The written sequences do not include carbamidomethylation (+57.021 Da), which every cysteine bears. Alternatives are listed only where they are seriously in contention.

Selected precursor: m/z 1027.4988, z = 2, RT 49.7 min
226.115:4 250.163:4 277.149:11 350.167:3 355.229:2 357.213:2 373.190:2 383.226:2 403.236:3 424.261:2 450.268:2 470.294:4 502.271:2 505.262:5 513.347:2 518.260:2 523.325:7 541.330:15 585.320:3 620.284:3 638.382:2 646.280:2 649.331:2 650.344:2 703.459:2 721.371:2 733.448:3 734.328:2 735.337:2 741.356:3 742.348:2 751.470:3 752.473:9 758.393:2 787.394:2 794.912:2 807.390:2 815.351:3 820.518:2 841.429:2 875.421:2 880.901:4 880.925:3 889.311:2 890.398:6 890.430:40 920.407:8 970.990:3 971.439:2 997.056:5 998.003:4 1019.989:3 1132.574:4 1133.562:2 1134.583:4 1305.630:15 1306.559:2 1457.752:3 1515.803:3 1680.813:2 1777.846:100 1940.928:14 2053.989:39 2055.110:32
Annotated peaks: [(277.149, "b2"), (505.262, "y5"), (620.284, "y6"), (649.331, "b6"), (734.328, "y7"), (807.390, "b8"), (880.901, "y17-NH3++"), (920.407, "y8"), (1132.574, "y10"), (1134.583, "b11"), (1680.813, "y16"), (1777.846, "y17"), (1940.928, "y18"), (2053.989, "p")]
Candidate peptides: {"IYPGFAASDLVWNDDGSVK": 0.99}
Theoretical neutral mass: 2052.9793 Da
Intensity explained: 47%
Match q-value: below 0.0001
From protein: Electron transfer flavoprotein-ubiquinone oxidoreductase (fzeA, A0A0H3C7Z9)
Location: 138-156
Precursor neutral mass: 2052.983 Da
Peptide ends: one end was not made by the enzyme

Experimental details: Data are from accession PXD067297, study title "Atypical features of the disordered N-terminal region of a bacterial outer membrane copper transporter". Sample species: Caulobacter vibrioides NA1000. Sample conditions: strain: NA1000; medium: PYE. The protease here was trypsin. Instrument | timsTOF Pro.